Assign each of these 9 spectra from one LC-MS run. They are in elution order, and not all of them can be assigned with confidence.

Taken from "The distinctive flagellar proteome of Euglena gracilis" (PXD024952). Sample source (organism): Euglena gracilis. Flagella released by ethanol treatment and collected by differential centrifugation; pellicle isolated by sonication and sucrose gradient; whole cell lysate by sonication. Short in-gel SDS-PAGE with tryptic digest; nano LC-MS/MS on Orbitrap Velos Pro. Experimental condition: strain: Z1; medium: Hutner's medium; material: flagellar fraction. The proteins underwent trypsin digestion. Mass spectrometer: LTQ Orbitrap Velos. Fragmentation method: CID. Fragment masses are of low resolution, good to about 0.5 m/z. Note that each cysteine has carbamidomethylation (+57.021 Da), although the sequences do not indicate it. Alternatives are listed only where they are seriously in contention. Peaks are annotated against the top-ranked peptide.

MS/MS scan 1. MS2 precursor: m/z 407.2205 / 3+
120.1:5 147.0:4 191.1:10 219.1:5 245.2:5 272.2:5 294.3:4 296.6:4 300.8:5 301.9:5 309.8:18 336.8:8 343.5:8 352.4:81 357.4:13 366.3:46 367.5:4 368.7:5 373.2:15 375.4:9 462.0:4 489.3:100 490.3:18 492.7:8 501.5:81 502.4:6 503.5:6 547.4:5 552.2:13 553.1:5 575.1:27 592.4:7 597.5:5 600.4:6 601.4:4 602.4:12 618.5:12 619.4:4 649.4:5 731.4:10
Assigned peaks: 147.0 y1, 373.2 y3, 602.4 y5, 501.5 y9^2, 219.1 b2, 618.5 b6, 309.8 b6^2, 600.4 b6-H2O, 300.8 b6-H2O^2, 191.1 a2, 619.4 b6 iso1
Suggested sequence: MSGTIQNDILK (tentative)

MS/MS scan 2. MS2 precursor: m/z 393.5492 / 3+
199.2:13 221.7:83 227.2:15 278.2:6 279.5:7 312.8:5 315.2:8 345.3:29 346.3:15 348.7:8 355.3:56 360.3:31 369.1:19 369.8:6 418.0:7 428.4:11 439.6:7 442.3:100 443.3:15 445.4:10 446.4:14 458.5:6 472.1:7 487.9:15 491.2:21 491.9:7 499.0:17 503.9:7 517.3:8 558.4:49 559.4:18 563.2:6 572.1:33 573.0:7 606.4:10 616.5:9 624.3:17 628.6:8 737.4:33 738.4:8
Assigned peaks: 345.3 y3, 442.3 y4, 221.7 y4^2, 278.2 y5^2, 624.3 b7, 312.8 b7^2, 737.4 b8, 369.1 b8^2, 418.0 b9^2, 446.4 b10^2, 606.4 b7-H2O, 360.3 b8-H2O^2, 443.3 y4 iso1, 738.4 b8 iso1
Suggested sequence: SGHAVGDLPGIR (leaning)

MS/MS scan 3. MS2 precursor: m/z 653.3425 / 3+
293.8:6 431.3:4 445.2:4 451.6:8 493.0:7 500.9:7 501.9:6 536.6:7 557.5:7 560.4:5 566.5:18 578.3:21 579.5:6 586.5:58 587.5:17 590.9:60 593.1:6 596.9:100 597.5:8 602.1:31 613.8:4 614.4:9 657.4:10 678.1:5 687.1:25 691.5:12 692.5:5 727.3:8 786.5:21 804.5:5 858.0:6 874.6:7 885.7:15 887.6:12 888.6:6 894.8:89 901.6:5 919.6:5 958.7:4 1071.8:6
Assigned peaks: 586.5 y5, 293.8 y5^2, 657.4 y6, 786.5 y7, 887.6 y8, 500.9 y9^2, 557.5 y10^2, 894.8 y16^2, 596.9 y16^3, 958.7 b9, 1071.8 b10, 536.6 b10^2, 687.1 b13^2, 858.0 b16^2, 885.7 y16-H2O^2, 590.9 y16-H2O^3, 678.1 b13-H2O^2, 587.5 y5 iso1, 888.6 y8 iso1
Suggested sequence: VAPEDHPVLLTEAPMNPK (fairly confident)
Modified residues: none
Precursor error: +4.0 ppm
Order not fixed by the main ion series: V1-A2, P3-V8, P14-N16, P17-K18

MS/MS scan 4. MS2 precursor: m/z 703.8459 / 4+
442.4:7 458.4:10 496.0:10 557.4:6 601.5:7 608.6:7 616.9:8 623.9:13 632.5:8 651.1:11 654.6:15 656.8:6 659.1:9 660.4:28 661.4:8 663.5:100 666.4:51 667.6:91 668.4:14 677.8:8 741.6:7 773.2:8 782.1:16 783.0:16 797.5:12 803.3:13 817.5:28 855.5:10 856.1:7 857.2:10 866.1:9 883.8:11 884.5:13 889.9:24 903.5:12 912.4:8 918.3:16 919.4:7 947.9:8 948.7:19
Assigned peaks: 632.5 y5, 817.5 y8, 918.3 y9, 496.0 b9^2, 659.1 b12^2, 782.1 b14^2, 855.5 b15^2, 883.8 b16^2, 947.9 b17^2, 919.4 y9 iso1
Suggested sequence: AGPYGQIFRPDNFVFGQTGAGNNWAK (fairly confident)
Modified residues: none
Precursor error: +1.0 ppm
Order not fixed by the main ion series: A1-R9, P10-N12, F13-V14, G19-G21, N22-K26

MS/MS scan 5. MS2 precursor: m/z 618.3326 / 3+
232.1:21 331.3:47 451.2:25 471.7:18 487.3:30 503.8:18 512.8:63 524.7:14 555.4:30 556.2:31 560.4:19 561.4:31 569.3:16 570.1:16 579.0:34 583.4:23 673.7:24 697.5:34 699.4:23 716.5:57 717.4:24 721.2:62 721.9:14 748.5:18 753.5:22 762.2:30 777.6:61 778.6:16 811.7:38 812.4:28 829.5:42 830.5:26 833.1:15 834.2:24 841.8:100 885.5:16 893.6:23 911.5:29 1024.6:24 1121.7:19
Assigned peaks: 232.1 y2, 331.3 y3, 487.3 y5, 716.5 y7, 829.5 y8, 471.7 y9^2, 579.0 y11^2, 841.8 y16^2, 697.5 b7, 812.4 b8, 911.5 b9, 1024.6 b10, 512.8 b10^2, 569.3 b11^2, 762.2 b15^2, 811.7 b16^2, 583.4 y6-H2O, 699.4 y7-NH3, 451.2 b5-H2O, 503.8 b10-H2O^2, 560.4 b11-H2O^2, 717.4 y7 iso1, 830.5 y8 iso1
Suggested sequence: GNPTVEVDVILDNGVVGR (confident)
Modified residues: none
Precursor error: +3.7 ppm
Order not fixed by the main ion series: G1-N2, P3-V7, D12-N13, G14-V15, G17-R18

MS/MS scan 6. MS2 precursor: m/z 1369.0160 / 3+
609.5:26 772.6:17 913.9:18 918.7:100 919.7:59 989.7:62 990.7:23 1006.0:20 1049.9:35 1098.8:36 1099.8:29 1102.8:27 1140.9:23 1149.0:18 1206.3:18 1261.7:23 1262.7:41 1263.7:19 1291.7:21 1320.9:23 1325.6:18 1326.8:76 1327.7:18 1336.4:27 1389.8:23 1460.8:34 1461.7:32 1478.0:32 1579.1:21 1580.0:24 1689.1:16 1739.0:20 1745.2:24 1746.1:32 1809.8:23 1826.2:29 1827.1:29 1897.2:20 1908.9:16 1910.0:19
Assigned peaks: 609.5 y5, 918.7 y8, 989.7 y9, 1102.8 y10, 1262.7 y11, 1478.0 y13, 1579.1 y14, 1739.0 y15, 1826.2 y16, 913.9 y16^2, 1897.2 y17, 1006.0 y18^2, 1049.9 y19^2, 1149.0 y21^2, 1206.3 y22^2, 1745.2 y31^2, 1098.8 b10, 1261.7 b11, 1389.8 b12, 1460.8 b13, 1809.8 b16, 1908.9 b17, 1140.9 b21^2, 919.7 y8 iso1, 990.7 y9 iso1, 1099.8 b10 iso1, 1263.7 y11 iso1, 1461.7 b13 iso1, 1580.0 y14 iso1, 1827.1 y16 iso1, 1910.0 b17 iso1
Suggested sequence: TIVM(ox)GVNHTEYQASM(ox)DVVSNASCTTNCLAPLVHVLLK (fairly confident)
Modified residues: oxidation on M4 and oxidation on M15
Precursor error: +11.5 ppm
Order not fixed by the main ion series: T1-V6, N7-E10, S14-M15, T25-N26, P30-V32, H33-K37

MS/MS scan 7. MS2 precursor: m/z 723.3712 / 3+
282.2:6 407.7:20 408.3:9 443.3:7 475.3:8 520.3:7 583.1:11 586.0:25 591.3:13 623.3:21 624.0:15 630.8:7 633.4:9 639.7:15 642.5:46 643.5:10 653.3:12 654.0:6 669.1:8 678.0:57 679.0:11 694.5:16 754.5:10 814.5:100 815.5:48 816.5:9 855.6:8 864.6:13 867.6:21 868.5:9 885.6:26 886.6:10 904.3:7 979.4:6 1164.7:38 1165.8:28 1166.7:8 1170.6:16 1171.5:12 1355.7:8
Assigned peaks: 475.3 y4, 814.5 y7, 885.6 y8, 443.3 y8^2, 694.5 y12^2, 623.3 b5, 1170.6 b10, 586.0 b10^2, 642.5 b11^2, 678.0 b12^2, 904.3 b16^2, 867.6 y8-H2O, 633.4 b11-H2O^2, 669.1 b12-H2O^2, 815.5 y7 iso1, 868.5 y8-H2O iso1, 886.6 y8 iso1, 1171.5 b10 iso1
Suggested sequence: TFTLCGTPEYLAPEIIQSK (fairly confident)
Modified residues: only the fixed ones
Precursor error: +2.1 ppm
Order not fixed by the main ion series: T1-C5, G6-T7, P8-Y10, P13-I15, Q17-K19

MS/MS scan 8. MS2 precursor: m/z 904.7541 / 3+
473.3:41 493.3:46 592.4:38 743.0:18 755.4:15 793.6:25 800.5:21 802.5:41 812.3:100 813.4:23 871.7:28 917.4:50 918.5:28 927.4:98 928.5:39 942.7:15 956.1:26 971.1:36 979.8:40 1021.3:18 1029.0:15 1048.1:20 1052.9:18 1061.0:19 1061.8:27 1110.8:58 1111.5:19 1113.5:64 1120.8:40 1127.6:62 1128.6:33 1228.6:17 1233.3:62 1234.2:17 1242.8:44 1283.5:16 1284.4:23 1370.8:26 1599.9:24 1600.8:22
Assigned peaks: 493.3 y4, 592.4 y5, 755.4 y6, 812.3 y7, 927.4 y8, 1113.5 y9, 1228.6 y10, 793.6 y13^2, 956.1 y16^2, 1120.8 y19^2, 473.3 b4, 802.5 b7, 917.4 b8, 1127.6 b10, 1242.8 b11, 1370.8 b12, 743.0 b13^2, 1599.9 b14, 800.5 b14^2, 979.8 b17^2, 1061.0 b18^2, 1110.8 b19^2, 1233.3 b21^2, 1283.5 b22^2, 1111.5 y19-H2O^2, 813.4 y7 iso1, 918.5 b8 iso1, 928.5 y8 iso1, 1128.6 b10 iso1, 1600.8 b14 iso1
Suggested sequence: YPIVSIEDPLDQNDWDGYVNMTK (confident)
Modified residues: none
Precursor error: -0.7 ppm
Order not fixed by the main ion series: Y1-V4, S5-E7, P9-L10, N20-M21

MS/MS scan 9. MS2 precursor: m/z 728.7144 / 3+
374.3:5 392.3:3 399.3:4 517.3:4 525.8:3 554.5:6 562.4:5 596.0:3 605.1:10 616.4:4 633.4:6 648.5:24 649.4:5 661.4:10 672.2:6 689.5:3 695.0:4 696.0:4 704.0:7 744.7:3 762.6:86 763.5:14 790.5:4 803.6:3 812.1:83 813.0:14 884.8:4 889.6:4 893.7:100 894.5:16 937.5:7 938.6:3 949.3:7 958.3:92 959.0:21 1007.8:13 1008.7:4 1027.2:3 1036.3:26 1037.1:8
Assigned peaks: 374.3 y3, 689.5 y6, 790.5 y7, 937.5 y8, 525.8 y9^2, 554.5 y10^2, 605.1 y11^2, 648.5 y12^2, 762.6 y14^2, 812.1 y15^2, 893.7 y16^2, 958.3 y17^2, 1007.8 y18^2, 1036.3 y19^2, 399.3 b4, 562.4 b5, 661.4 b6, 889.6 b8, 938.6 y8 iso1
Suggested sequence: LGVEYVVESTGLFTEADKAR (confident)
Modified residues: none
Precursor error: +4.7 ppm
Order not fixed by the main ion series: V7-E8, E15-D17, K18-R20